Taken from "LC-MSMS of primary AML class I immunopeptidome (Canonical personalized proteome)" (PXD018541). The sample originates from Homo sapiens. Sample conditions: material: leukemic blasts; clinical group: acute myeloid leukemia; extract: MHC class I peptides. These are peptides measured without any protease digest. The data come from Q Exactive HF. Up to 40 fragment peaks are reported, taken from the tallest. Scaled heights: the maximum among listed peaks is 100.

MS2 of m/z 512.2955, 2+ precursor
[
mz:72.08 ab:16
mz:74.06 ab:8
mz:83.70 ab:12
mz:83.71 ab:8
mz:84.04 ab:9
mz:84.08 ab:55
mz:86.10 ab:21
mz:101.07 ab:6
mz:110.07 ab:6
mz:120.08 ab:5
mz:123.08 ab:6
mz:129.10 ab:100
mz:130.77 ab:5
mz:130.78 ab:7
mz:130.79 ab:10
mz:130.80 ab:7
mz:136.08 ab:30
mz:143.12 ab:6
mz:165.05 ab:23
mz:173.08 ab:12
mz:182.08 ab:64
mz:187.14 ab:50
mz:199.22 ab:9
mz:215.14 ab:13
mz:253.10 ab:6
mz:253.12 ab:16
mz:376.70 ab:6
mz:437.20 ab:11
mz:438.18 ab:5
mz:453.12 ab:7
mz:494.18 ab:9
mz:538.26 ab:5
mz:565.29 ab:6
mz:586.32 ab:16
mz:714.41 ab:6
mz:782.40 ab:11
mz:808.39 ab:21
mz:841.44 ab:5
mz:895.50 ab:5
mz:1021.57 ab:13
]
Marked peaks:
182.08 y1+
84.08 immonium K-NH3
136.08 immonium Y
86.10 immonium L/I
72.08 immonium V
782.40 y7+
74.06 immonium T
714.41 b7+
895.50 y8+
Sequence: KIAVNTSKY [very strong, 99%]
Modified residues: none
Chemical formula: C46H78N12O14
Error: +0.4 ppm
Explained intensity: 34%
Cleavages seen: 4 of 8
Protein match: Poly(A)-specific ribonuclease PARN (PARN, O95453)
Measured neutral mass: 1022.576 Da
Stretches of unproven order: A3-S7